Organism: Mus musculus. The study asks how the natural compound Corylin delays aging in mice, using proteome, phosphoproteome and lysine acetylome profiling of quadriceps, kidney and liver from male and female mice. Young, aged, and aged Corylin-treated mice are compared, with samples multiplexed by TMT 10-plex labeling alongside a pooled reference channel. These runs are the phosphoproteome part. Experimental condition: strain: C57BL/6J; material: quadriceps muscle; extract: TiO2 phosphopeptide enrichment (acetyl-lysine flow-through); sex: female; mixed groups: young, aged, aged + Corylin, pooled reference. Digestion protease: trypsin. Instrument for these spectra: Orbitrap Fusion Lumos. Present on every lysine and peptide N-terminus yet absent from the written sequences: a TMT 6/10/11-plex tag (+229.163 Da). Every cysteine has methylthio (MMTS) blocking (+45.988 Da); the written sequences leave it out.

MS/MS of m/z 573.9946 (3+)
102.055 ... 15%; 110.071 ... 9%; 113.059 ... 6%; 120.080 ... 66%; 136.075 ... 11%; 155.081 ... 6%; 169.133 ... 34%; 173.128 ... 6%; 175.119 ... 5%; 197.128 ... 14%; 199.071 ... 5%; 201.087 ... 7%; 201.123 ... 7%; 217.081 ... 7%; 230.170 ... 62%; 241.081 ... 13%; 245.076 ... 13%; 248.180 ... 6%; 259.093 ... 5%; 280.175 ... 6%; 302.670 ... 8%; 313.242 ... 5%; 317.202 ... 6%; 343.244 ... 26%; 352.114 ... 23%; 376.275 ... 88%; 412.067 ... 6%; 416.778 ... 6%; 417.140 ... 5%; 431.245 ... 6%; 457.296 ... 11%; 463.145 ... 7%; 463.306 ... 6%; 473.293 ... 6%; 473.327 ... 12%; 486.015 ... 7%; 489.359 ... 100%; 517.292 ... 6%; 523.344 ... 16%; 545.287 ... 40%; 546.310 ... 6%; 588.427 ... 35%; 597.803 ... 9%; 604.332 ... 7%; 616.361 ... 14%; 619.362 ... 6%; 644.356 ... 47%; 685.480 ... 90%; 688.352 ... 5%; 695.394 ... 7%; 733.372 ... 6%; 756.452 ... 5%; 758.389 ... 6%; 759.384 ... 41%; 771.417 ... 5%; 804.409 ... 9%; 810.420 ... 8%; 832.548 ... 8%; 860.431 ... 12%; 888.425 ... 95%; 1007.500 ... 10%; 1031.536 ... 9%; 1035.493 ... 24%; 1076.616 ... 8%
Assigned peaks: {"immonium E": 102.055, "immonium F": 120.080, "int(PV-CO)": 169.133, "int(PV)": 197.128, "int(N(+0.98)E-CO)": 217.081, "whole tag": 230.170, "int(N(+0.98)E)": 245.076, "b1": 317.202, "y4(2+)": 343.244, "y1": 376.275, "y5(2+)": 416.778, "b2": 431.245, "y2": 489.359, "a3": 517.292, "b3": 545.287, "y3": 588.427, "a4": 616.361, "b4": 644.356, "y4": 685.480, "b5": 759.384, "y5": 832.548, "a6": 860.431, "b6": 888.425, "a7": 1007.500, "b7": 1035.493, "y7": 1076.616}
Ranking:
- SNNVN(+0.98)EFPVLK, probability 0.99
Modified residues: deamidation on N5
Formula: C72[13C]8H128N16[15N]2O23
Monoisotopic mass: 1718.9609 Da
Precursor error: +0.6 ppm
Bond coverage: 10 of 10
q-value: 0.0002
Protein: Exportin-2 (Cse1l, Q9ERK4)
Residues: 471-481
Precursor neutral mass: 1718.962 Da
Order taken from the database: none